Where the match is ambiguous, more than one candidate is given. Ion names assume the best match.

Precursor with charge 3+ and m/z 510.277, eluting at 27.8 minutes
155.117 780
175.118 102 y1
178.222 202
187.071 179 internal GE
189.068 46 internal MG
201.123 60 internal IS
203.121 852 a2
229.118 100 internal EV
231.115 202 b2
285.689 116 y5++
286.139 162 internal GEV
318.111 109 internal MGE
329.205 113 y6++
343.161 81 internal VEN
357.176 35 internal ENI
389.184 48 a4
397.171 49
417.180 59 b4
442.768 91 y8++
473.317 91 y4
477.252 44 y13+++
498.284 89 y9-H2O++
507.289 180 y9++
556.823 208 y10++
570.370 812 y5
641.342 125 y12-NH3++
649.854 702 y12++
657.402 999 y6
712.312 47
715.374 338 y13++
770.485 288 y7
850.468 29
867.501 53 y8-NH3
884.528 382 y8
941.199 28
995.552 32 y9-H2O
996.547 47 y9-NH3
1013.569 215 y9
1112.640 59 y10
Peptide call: VMGEVENISPGLKR
Certainty: very high
Close rivals: none
Mods: none; Chemical formula: C65H113N19O21S; Calculated monoisotopic mass: 1527.8079 Da; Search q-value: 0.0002; Protein's organism: Mycolicibacterium smegmatis

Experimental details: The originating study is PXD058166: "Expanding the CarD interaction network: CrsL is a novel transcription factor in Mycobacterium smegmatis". The sample is from Mycolicibacterium smegmatis. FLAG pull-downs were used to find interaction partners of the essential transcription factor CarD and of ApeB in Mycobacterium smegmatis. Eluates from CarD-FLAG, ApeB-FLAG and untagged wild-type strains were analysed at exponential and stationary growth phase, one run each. The sample: material: cells; genotype: wild type (untagged); time: stationary phase (24 h); medium: Middlebrook 7H9 with 0.2% glycerol and 0.05% Tween 80; extract: anti-FLAG immunoprecipitation eluate. The digestion used trypsin. Run on Orbitrap Fusion Lumos, fragmented with HCD.